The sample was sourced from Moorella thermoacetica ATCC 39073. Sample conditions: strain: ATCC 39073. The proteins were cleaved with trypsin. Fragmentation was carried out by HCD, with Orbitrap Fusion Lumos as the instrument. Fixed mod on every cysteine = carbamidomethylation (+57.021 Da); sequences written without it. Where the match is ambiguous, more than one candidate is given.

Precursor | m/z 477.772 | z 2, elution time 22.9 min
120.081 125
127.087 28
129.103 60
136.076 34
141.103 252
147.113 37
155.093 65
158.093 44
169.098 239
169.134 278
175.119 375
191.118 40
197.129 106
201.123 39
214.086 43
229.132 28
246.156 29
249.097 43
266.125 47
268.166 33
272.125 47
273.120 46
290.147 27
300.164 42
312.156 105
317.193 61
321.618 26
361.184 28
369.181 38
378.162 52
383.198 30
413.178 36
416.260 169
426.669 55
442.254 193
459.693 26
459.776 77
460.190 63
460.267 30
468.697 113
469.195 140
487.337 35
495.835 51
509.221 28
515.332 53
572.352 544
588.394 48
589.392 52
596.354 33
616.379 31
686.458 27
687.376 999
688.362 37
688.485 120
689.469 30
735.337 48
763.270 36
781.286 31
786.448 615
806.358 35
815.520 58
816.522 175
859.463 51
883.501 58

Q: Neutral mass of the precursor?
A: The m/z less the proton mass (1.00728), all multiplied by 2, is 953.529 Da.

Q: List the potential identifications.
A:
- APVDGVVAAR, 99%

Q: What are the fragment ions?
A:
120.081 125 unknown
127.087 28 unknown
129.103 60 unknown
136.076 34 unknown
141.103 252 a2
147.113 37 unknown
155.093 65 unknown
158.093 44 y1-NH3
169.098 239 b2
169.134 278 internal PV-CO
175.119 375 y1
191.118 40 unknown
197.129 106 internal PV
201.123 39 unknown
214.086 43 unknown
229.132 28 y2-NH3
246.156 29 y2
249.097 43 unknown
266.125 47 unknown
268.166 33 b3
272.125 47 internal VDG
273.120 46 unknown
290.147 27 unknown
300.164 42 y3-NH3
312.156 105 internal PVD
317.193 61 y3
321.618 26 unknown
361.184 28 unknown
369.181 38 internal PVDG
378.162 52 unknown
383.198 30 b4
413.178 36 unknown
416.260 169 y4
426.669 55 unknown
442.254 193 y9^2+
459.693 26 unknown
459.776 77 unknown
460.190 63 unknown
460.267 30 unknown
468.697 113 unknown
469.195 140 unknown
487.337 35 unknown
495.835 51 unknown
509.221 28 unknown
515.332 53 y5
572.352 544 y6
588.394 48 unknown
589.392 52 unknown
596.354 33 unknown
616.379 31 unknown
686.458 27 unknown
687.376 999 y7
688.362 37 unknown
688.485 120 unknown
689.469 30 unknown
735.337 48 unknown
763.270 36 unknown
781.286 31 unknown
786.448 615 y8
806.358 35 unknown
815.520 58 unknown
816.522 175 unknown
859.463 51 unknown
883.501 58 y9

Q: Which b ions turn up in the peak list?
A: b2, b3 and b4.

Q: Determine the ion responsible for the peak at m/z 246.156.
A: The ion y2 accounts for m/z 246.156: the last 2 residues (AR), charge 1+.

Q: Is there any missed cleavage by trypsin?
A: No site was missed.

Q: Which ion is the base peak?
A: At m/z 687.376: y7, corresponding to the last 7 residues (DGVVAAR), charge 1+.